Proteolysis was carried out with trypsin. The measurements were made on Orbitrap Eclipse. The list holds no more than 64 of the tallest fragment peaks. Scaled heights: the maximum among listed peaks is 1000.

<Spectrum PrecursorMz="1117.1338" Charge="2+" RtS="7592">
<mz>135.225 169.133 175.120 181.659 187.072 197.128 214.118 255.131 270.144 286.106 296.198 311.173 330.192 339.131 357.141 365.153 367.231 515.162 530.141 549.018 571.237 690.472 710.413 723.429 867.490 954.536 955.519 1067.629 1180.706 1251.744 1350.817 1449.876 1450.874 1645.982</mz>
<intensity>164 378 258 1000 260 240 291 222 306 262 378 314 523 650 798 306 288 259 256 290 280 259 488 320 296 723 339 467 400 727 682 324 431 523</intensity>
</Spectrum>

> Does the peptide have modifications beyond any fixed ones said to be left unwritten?
No, none to report.

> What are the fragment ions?
169.133: int. PV-CO
175.120: y1
187.072: b2
197.128: int. PV
214.118: int. VN
296.198: int. PVV
311.173: int. VNP
357.141: b4-H2O
571.237: b6-NH3
867.490: y7
954.536: y8
1067.629: y9
1180.706: y10
1251.744: y11
1350.817: y12
1449.876: y13
1450.874: y13 13C
1645.982: y15

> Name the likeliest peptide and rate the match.
ADSTVNPVVVALLSHTVELLR
Confidence: 99%